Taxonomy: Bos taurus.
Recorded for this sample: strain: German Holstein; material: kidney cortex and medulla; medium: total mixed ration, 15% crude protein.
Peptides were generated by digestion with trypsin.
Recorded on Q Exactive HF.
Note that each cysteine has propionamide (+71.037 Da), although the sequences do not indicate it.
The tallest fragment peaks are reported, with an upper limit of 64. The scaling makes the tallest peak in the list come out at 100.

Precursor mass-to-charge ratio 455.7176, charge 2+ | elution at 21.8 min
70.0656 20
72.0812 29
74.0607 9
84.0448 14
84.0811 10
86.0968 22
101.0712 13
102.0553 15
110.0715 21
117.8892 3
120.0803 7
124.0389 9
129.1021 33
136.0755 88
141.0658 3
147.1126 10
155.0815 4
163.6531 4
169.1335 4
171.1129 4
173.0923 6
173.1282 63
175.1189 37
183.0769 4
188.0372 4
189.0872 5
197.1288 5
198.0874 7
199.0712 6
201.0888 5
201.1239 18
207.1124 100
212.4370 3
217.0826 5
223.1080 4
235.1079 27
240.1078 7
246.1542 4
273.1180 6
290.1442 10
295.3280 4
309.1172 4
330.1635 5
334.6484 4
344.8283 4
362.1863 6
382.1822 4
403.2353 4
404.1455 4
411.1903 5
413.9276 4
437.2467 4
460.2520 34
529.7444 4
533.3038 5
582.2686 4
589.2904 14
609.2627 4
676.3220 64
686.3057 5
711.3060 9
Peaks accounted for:
| m/z | ion |
|---|---|
| 175.1189 | y1 +R |
| 290.1442 | y2 +N[Deamidated] |
| 403.2353 | y3 +I |
| 460.2520 | y4 +G |
| 589.2904 | y5 +E |
| 676.3220 | y6 +S |
| 235.1079 | b2 +AY |
| 273.1180 | y2-NH3 |
| 411.1903 | y7-H2O++ |
| 207.1124 | a2 |
| 171.1129 | int GI |
| 189.0872 | int SE-CO |
| 199.0712 | int SE-H2O |
| 217.0826 | int SE |
| 84.0448 | imm(E-H2O) |
| 86.0968 | imm(L/I) |
| 102.0553 | imm(E) |
| 136.0755 | imm(Y) |
Peptide call: AYSEGIN[Deamidated]R
Certainty: 0.99
Mods: deamidation on N7 | Share of listed intensity explained: 55% | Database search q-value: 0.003 | Precursor neutral mass: 909.421 Da | Residues whose order the peaks leave open: A1-Y2